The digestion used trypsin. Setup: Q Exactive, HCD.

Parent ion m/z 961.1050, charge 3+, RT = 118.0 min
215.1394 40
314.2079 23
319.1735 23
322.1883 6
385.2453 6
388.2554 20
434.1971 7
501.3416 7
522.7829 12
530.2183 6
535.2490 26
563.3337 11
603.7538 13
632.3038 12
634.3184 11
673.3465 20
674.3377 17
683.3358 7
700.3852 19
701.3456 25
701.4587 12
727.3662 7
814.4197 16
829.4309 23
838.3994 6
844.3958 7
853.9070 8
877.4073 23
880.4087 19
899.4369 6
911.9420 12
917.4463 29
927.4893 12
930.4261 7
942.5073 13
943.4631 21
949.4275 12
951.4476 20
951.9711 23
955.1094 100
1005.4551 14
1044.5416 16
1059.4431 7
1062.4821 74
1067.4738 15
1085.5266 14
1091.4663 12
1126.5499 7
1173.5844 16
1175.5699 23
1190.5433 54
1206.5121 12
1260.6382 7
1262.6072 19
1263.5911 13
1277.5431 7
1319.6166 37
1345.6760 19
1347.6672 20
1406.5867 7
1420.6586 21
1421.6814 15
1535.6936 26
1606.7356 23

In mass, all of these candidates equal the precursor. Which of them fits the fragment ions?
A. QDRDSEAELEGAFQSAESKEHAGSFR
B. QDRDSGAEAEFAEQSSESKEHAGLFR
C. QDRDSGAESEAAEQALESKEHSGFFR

Option B.

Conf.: firm
Fragment annotation: 322.1883 is y2, 522.7829 is y9^2+, 530.2183 is b10^2+, 563.3337 is y5, 603.7538 is b11^2+, 674.3377 is y12^2+, 700.3852 is y6, 829.4309 is y7, 838.3994 is y15^2+, 911.9420 is y16^2+, 955.1094 is precursor-18^3+, 1059.4431 is b10, 1091.4663 is b20^2+, 1173.5844 is y10, 1206.5121 is b11, 1260.6382 is y11, 1277.5431 is b12, 1319.6166 is y24^2+, 1347.6672 is y12, 1406.5867 is b13